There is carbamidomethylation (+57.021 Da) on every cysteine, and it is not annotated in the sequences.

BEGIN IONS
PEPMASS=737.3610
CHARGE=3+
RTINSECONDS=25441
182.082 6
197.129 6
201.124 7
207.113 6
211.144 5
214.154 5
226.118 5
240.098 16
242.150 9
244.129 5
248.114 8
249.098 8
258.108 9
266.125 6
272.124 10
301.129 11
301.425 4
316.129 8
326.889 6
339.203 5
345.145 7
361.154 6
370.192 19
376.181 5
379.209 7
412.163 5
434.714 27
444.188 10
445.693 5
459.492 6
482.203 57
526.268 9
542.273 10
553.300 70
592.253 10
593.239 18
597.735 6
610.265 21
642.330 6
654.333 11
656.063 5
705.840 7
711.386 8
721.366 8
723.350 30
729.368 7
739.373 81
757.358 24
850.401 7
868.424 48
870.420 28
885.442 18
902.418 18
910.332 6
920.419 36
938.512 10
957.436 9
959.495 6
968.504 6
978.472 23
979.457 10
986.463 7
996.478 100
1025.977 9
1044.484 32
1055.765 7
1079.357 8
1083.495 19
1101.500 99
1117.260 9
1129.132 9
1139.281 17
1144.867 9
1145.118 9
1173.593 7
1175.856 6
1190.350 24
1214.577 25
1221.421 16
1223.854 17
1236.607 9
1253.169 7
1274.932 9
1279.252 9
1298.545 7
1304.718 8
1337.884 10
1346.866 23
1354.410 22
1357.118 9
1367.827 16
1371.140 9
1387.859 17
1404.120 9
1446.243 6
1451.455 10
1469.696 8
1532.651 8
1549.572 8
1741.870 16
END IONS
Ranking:
* [+42.0106]-GDKPIWEQIGSSFIQHYY (prob. 0.99)
Modified residues: acetylation on the N-terminus
Formula: C104H144N24O30
Precursor error: +5.9 ppm
Matched intensity: 59%
Bonds covered: 13 of 17
Source protein: Nuclear transport factor 2 (NUTF2, P61970)
Observed mass: 2209.061 Da
Residues the ladder does not order: G1-I5
Explained peaks: 996.48: b8, 1101.50: y9, 739.37: b6, 553.30: b5, 482.20: y3, 868.42: b7, 1044.48: y8, 723.35: y5, 870.42: y6, 434.71: b7 2+, 1214.58: y10, 978.47: b8-H2O, 610.27: y4, 1083.50: y9-H2O, 370.19: b6 2+, 593.24: y4-NH3, 240.10: int(EQ-H2O), 301.13: int(HY), 444.19: int(WEQ), 542.27: int(IQHY), 592.25: y4-H2O, 979.46: b8-NH3, 526.27: int(PIWE), 258.11: int(EQ), 1236.61: b11-NH3, 957.44: y7, 242.15: int(QI), 721.37: b6-H2O, 711.39: a6, 316.13: int(WE), 1469.70: b13-H2O, 379.21: int(IQH), 850.40: b7-H2O, 345.15: y2, 182.08: y1, 266.13: int(QH), 211.14: int(PI), 244.13: int(DK), 214.15: int(QI-CO)

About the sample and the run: The analysed material came from Homo sapiens. Acquired with HCD fragmentation.